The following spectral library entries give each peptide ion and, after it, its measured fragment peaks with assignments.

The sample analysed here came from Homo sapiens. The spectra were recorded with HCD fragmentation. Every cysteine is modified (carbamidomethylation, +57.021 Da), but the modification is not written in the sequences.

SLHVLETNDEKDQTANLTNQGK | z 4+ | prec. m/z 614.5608
110.072 (150) Imm-H, 129.103 (152) y1-H2O, 147.114 (76) y1,
173.129 (87) a2, 200.140 (122), 204.136 (141) y2,
216.099 (77) internal TN, 237.136 (93) internal HV, 315.166 (121) y3-NH3,
320.174 (109) b3-H2O, 332.194 (125) y3, 338.184 (447) b3,
429.213 (87) y4-NH3, 437.254 (388) b4, 446.238 (439) y4,
455.225 (70), 479.253 (77), 530.262 (77) y5-NH3,
547.287 (999) y5, 550.339 (266) b5, 660.372 (320) y6,
670.359 (74), 679.382 (302) b6, 691.341 (73) b12^2,
699.849 (82), 755.366 (96) b13^2, 755.868 (117) b13^2 isotope,
756.391 (83), 757.392 (224) y7-NH3, 762.415 (89) b7-H2O,
774.415 (810) y7, 780.437 (98) b7, 788.375 (77),
796.885 (163) b14-H2O^2, 797.389 (213) b14-H2O^2 isotope, 805.892 (74) b14^2,
828.430 (77) y8-NH3, 898.432 (70) b16^2, 1009.510 (85) b9,
1138.548 (134) b10
Certainty: very strong